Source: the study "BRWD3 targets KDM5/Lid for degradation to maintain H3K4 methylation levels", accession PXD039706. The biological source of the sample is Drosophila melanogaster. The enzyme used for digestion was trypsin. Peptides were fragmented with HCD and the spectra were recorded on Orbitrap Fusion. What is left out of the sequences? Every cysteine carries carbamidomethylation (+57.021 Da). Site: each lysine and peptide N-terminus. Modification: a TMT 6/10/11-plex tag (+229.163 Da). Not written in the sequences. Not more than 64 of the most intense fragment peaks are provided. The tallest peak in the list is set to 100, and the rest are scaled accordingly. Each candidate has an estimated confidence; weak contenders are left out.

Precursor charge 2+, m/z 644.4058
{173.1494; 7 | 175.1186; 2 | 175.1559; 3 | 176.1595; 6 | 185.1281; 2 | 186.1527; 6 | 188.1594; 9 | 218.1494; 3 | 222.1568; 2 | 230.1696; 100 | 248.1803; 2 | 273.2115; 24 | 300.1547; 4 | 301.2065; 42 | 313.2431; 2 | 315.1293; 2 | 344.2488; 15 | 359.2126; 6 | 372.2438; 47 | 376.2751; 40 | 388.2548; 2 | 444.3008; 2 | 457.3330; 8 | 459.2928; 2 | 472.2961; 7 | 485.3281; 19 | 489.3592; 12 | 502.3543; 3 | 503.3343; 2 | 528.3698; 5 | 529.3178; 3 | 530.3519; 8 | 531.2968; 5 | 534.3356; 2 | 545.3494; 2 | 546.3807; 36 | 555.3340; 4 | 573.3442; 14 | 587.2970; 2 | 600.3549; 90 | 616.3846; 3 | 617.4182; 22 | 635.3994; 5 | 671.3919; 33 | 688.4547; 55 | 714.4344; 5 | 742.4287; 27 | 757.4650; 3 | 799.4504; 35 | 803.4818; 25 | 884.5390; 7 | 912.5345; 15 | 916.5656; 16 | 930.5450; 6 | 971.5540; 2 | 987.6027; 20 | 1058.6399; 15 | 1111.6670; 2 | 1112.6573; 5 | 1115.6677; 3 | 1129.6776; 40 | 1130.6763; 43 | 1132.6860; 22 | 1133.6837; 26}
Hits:
1. AALDAAGLK	99%
Monoisotopic mass: 1286.7964 Da
Precursor mass error: +0.5 ppm
Cleavages seen: 8 of 8
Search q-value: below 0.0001
From protein: HL08109p (Acaa, Q9VL70)
Position in protein: 40-48
Stretches of unproven order: none
Ions assigned: 185.1281 is int AL, 230.1696 is intact tag, 273.2115 is a1, 300.1547 is int ALD, 301.2065 is b1, 315.1293 is int DAAG, 344.2488 is a2, 372.2438 is b2, 376.2751 is y1, 457.3330 is a3, 485.3281 is b3, 489.3592 is y2, 528.3698 is y3-H2O, 546.3807 is y3, 600.3549 is b4, 617.4182 is y4, 635.3994 is prec-H2O 2+, 671.3919 is b5, 688.4547 is y5, 714.4344 is a6, 742.4287 is b6, 799.4504 is b7, 803.4818 is y6, 884.5390 is a8, 912.5345 is b8, 916.5656 is y7, 987.6027 is y8